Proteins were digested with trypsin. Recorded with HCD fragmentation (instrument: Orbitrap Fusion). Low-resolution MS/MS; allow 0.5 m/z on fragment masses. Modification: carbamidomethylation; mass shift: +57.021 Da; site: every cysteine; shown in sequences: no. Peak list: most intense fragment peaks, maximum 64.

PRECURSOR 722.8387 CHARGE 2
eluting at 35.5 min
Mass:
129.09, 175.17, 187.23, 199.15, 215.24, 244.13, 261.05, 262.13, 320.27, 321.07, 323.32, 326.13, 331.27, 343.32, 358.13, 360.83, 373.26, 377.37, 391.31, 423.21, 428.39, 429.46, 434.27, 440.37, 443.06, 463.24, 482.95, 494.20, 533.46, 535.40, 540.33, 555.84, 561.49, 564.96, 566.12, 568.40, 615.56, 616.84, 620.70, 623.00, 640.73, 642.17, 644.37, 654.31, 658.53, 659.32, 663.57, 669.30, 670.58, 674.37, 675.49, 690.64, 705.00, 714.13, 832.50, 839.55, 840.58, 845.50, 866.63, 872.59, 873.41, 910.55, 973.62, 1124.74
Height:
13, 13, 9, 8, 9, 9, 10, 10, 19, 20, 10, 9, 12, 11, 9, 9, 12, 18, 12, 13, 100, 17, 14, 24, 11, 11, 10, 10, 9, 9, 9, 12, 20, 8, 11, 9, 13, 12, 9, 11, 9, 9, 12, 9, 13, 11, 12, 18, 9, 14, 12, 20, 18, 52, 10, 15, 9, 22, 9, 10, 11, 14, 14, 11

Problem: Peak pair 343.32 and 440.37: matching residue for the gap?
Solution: It works out to 97.05, which fits proline (P) (residue mass 97.05).

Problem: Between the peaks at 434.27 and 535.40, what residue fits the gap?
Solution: For a gap of 101.13, the match is threonine (T), with residue mass 101.05.

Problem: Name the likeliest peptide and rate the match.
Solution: CCLTAAEAGAPPAR (prob. 99%)

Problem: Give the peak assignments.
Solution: y1 (175.17), y7^2 (320.27), b2 (321.07), y3 (343.32), b3 (434.27), y4 (440.37), b4 (535.40), y6 (568.40), precursor-H2O^2 (714.13), y9 (839.55), y9 isotope (840.58), y10 (910.55), y12 (1124.74)

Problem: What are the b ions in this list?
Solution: b2, b3 and b4.

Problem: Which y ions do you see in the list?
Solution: y1, y3, y4, y6, y7, y9, y10 and y12.

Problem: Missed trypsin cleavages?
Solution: None present.

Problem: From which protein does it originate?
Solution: DUF1186 domain-containing protein (KEC54_09360, A0AAX3WJG3), residues 273 to 286; it is shared, with other genes numbering 1.